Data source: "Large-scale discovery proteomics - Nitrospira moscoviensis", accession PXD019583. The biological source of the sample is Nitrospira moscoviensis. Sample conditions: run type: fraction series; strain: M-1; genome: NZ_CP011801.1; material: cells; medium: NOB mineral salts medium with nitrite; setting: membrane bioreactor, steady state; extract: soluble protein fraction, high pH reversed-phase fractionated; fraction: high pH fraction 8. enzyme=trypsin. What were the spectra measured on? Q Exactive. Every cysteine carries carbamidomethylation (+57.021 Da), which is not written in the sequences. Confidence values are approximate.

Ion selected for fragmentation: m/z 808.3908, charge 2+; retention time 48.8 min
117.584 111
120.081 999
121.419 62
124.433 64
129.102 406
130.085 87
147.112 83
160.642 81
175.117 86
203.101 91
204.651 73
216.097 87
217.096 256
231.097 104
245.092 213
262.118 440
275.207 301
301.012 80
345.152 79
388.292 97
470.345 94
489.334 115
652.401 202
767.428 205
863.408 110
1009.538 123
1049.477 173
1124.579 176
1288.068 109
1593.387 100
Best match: FNTEDEIDYTIKK (0.99)
Formula: C72H110N16O26
Theoretical neutral mass: 1614.7777 Da
Precursor error: -6.6 ppm
Backbone bonds with an ion: 8 of 12
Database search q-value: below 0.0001
Source protein: Cysteine desulfurase IscS (iscS, A0A0K2GIC1)
Organism: Nitrospira moscoviensis
Residues whose order the peaks leave open: F1-N2, T3-E4, D5-I7
Fragment matches: F immonium = 120.08 | y1-H2O = 129.10 | y1-NH3 = 130.09 | y1 = 147.11 | internal-TE-CO = 203.10 | internal-NT = 216.10 | internal-TE = 231.10 | b2-NH3 = 245.09 | b2 = 262.12 | y2 = 275.21 | b3-H2O = 345.15 | y3 = 388.29 | y4 = 489.33 | y5 = 652.40 | y6 = 767.43 | y9 = 1124.58